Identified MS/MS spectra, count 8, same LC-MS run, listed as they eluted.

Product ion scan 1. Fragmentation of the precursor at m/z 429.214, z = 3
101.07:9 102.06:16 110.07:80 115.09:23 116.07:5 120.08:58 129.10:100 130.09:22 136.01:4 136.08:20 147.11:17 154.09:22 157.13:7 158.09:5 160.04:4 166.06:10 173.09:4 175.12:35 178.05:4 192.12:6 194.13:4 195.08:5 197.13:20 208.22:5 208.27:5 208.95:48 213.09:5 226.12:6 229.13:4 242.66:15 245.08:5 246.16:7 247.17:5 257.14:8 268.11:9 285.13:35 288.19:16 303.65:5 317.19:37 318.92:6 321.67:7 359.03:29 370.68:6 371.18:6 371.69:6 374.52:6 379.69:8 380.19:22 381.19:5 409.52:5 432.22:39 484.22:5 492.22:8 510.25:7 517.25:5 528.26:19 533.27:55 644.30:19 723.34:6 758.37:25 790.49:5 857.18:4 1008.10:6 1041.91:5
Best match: FHKDPQTDAAR
Confidence in the match: almost certain
Share of listed intensity explained: 49%; Neutral mass: 1284.620 Da
Peak labels:
101.07 → immonium Q
110.07 → immonium H
120.08 → immonium F
158.09 → y1-NH3
175.12 → y1
226.12 → int PQ
229.13 → y2-NH3
246.16 → y2
257.14 → a2
285.13 → b2
317.19 → y3
370.68 → y7-H2O^2+
371.18 → y7-NH3^2+
379.69 → y7^2+
380.19 → y10^3+
381.19 → int HKD
432.22 → y4
510.25 → b4-H2O
528.26 → b4
533.27 → y5
644.30 → y6-NH3
758.37 → y7

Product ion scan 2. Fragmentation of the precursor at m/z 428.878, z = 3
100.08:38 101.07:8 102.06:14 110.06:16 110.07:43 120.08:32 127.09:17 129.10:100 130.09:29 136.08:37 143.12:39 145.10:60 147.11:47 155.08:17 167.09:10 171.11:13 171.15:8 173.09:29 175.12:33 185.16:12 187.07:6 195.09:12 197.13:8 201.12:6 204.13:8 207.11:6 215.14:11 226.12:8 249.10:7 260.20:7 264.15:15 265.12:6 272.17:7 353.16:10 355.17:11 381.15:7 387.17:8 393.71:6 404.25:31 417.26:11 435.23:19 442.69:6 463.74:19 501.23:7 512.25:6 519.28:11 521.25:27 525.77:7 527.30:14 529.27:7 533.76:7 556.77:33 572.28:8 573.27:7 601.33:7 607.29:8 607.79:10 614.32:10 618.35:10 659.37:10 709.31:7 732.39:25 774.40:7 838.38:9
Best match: ATADGHNVDSGLK
Confidence in the match: almost certain
Share of listed intensity explained: 58%; Neutral mass: 1283.612 Da
Peak labels:
110.07 → immonium H
129.10 → y1-H2O
130.09 → y1-NH3
143.12 → int GL-CO
145.10 → a2
147.11 → y1
155.08 → b2-H2O
167.09 → int GH-CO
171.11 → int GL
173.09 → b2
187.07 → int AD
195.09 → int GH
226.12 → b3-H2O
260.20 → y2
381.15 → int ADGH
404.25 → y4
435.23 → y8^2+
463.74 → y9^2+
512.25 → y10-H2O^2+
519.28 → y5
521.25 → y10^2+
556.77 → y11^2+
607.29 → y12^2+
607.79 → y12^2+ iso1
618.35 → y6
732.39 → y7

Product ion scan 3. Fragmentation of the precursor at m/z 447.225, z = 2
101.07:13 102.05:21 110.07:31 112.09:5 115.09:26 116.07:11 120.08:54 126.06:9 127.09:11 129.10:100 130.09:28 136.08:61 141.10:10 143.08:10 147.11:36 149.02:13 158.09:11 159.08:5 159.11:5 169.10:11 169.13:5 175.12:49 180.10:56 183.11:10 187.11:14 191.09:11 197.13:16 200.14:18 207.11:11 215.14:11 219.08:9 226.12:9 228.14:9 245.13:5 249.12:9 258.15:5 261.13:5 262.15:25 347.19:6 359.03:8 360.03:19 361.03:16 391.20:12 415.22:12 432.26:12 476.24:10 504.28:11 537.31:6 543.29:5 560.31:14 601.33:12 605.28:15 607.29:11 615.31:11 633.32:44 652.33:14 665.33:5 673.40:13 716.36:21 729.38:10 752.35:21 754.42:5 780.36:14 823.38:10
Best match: IM[Oxidation]EIESR
Confidence in the match: almost certain
Share of listed intensity explained: 24%; Neutral mass: 892.435 Da
Peak labels:
102.05 → immonium E
112.09 → immonium R-NH3
158.09 → y1-NH3
175.12 → y1
197.13 → b2-CH4SO
245.13 → y2-NH3
261.13 → b2
262.15 → y2
391.20 → y3
415.22 → precursor-CH4SO^2+
504.28 → y4
615.31 → y5-H2O
633.32 → y5
716.36 → y6-CH4SO
780.36 → y6
Probable co-eluting peptide: AAFEEAEK, charge 2, m/z 447.71; its peaks: b2 143.08, y1 147.11, y3 347.19, y4 476.24, y5 605.28, y6 752.35, y7 823.38

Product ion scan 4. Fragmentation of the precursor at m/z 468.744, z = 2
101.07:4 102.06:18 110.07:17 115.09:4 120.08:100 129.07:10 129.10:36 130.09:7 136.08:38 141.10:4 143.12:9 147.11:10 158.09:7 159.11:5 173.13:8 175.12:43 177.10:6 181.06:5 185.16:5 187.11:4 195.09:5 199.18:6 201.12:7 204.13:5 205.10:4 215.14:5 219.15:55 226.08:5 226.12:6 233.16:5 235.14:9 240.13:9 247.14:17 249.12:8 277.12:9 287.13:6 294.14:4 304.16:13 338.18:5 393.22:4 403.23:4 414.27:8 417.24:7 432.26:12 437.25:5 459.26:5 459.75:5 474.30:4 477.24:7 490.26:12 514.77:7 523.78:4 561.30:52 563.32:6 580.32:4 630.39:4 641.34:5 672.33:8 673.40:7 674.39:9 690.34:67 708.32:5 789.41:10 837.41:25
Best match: VFEASVER
Confidence in the match: almost certain
Share of listed intensity explained: 56%; Neutral mass: 935.473 Da
Peak labels:
102.06 → immonium E
120.08 → immonium F
158.09 → y1-NH3
159.11 → int SV-CO
175.12 → y1
187.11 → int SV
219.15 → a2
247.14 → b2
249.12 → int FE-CO
277.12 → int FE
287.13 → y2-NH3
304.16 → y2
403.23 → y3
490.26 → y4
561.30 → y5
672.33 → y6-H2O
690.34 → y6
837.41 → y7

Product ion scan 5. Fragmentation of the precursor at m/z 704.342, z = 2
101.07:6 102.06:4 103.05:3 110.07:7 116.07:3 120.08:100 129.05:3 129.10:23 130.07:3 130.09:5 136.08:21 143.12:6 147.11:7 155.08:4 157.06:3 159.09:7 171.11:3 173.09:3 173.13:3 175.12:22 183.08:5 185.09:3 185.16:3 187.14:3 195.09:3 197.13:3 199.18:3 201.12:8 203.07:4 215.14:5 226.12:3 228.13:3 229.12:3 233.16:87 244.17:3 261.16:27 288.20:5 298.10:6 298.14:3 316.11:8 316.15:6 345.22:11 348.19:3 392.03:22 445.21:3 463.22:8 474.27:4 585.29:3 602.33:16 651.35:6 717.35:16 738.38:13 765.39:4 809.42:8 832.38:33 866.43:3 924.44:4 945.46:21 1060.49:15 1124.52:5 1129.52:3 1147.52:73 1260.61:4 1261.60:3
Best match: FLSDIDDQEGLR
Confidence in the match: almost certain
Share of listed intensity explained: 70%; Neutral mass: 1406.669 Da
Peak labels:
101.07 → immonium Q
102.06 → immonium E
120.08 → immonium F
143.12 → int GL-CO
171.11 → int GL
173.13 → int LS-CO
175.12 → y1
201.12 → int LS
203.07 → int SD
229.12 → int DI
233.16 → a2
261.16 → b2
288.20 → y2
298.14 → int LSD-H2O
316.15 → int LSD
345.22 → y3
348.19 → b3
445.21 → b4-H2O
463.22 → b4
474.27 → y4
585.29 → y5-NH3
602.33 → y5
717.35 → y6
832.38 → y7
945.46 → y8
1060.49 → y9
1129.52 → y10-H2O
1147.52 → y10
1260.61 → y11

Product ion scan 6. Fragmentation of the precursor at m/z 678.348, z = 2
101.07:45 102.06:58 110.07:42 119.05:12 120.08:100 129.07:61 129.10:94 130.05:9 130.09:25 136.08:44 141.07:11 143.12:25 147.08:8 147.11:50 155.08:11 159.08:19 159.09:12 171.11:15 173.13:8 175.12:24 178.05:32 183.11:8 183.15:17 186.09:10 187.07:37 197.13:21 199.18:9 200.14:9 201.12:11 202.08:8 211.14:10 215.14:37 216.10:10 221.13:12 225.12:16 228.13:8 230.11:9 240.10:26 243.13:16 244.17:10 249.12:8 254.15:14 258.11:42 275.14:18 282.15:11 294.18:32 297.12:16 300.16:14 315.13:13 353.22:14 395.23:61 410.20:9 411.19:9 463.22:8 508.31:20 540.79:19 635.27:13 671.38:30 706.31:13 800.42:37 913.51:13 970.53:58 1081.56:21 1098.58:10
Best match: AGEQGLEYITFK
Confidence in the match: almost certain
Share of listed intensity explained: 76%; Neutral mass: 1354.681 Da
Peak labels:
101.07 → a2
102.06 → immonium E
120.08 → immonium F
129.07 → b2
129.10 → y1-H2O
130.09 → y1-NH3
136.08 → immonium Y
143.12 → int GL-CO
147.11 → y1
159.08 → int GE-CO
171.11 → int GL
186.09 → int QG
187.07 → int GE
197.13 → int IT-H2O
215.14 → int IT
221.13 → int TF-CO
225.12 → int LE-H2O
230.11 → a3
240.10 → b3-H2O
243.13 → int LE
249.12 → int TF
258.11 → b3
282.15 → int GLE-H2O
294.18 → y2
297.12 → int GEQ-H2O
300.16 → int GLE
315.13 → int GEQ
395.23 → y3
463.22 → int GLEY
508.31 → y4
540.79 → y9-H2O^2+
671.38 → y5
800.42 → y6
913.51 → y7
970.53 → y8
1081.56 → y9-NH3
1098.58 → y9

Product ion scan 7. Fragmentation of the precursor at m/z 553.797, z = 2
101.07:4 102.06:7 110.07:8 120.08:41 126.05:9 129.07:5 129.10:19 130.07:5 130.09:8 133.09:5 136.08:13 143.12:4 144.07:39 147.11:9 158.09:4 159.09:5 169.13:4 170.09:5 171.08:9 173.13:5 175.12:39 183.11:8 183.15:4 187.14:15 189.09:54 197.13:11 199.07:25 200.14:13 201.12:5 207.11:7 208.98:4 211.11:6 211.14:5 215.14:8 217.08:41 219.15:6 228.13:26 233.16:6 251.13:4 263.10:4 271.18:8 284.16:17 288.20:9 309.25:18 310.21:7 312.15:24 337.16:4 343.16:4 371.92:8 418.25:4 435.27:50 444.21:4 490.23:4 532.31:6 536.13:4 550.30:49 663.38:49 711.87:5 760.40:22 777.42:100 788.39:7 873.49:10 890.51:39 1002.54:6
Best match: DTLNLDFIR
Confidence in the match: almost certain
Share of listed intensity explained: 68%; Neutral mass: 1105.579 Da
Peak labels:
120.08 → immonium F
158.09 → y1-NH3
175.12 → y1
187.14 → int TL-CO
189.09 → a2
197.13 → int TL-H2O
199.07 → b2-H2O
200.14 → int LN-CO
215.14 → int TL
217.08 → b2
228.13 → int LN
263.10 → int DF
271.18 → y2-NH3
288.20 → y2
312.15 → b3-H2O
418.25 → y3-NH3
435.27 → y3
444.21 → b4
490.23 → int NLDF
550.30 → y4
663.38 → y5
760.40 → y6-NH3
777.42 → y6
873.49 → y7-NH3
890.51 → y7

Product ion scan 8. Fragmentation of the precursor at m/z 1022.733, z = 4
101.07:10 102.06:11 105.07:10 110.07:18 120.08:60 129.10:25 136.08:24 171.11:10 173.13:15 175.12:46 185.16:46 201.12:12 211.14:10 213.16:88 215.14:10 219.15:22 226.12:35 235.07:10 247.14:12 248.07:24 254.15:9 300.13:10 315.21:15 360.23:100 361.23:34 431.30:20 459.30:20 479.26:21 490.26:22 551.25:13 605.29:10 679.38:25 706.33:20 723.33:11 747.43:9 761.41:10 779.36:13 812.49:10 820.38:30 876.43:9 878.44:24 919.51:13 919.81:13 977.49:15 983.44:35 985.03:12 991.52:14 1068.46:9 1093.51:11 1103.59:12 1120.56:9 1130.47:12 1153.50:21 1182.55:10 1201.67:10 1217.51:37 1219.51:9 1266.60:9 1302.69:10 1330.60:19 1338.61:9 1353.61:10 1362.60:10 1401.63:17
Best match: LVFVPEGTDEKTEFEVYNFTGAGGVALSM[Oxidation]YNTDESVR
Confidence in the match: highly likely
Share of listed intensity explained: 58%; Neutral mass: 4086.903 Da
Peak labels:
102.06 → immonium E
120.08 → immonium F
136.08 → immonium Y
171.11 → int VA
173.13 → int LS-CO
175.12 → y1
185.16 → a2
201.12 → int LS
213.16 → b2
219.15 → int VF-CO
235.07 → int SM[Oxidation]
247.14 → int VF
360.23 → b3
431.30 → a4
459.30 → b4
490.26 → y4
605.29 → y5
706.33 → y6
779.36 → y14^2+
820.38 → y7
983.44 → y8
1130.47 → y9
1153.50 → y10-CH4SO
1217.51 → y10
1330.60 → y11
1401.63 → y12

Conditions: The sample was taken from Nicotiana benthamiana. Sample conditions: material: leaf GFP affinity capture eluate; extract: GFP-Trap pull-down, in-gel trypsin digest. Proteins were proteolysed with trypsin. For these measurements the instrument was Q Exactive.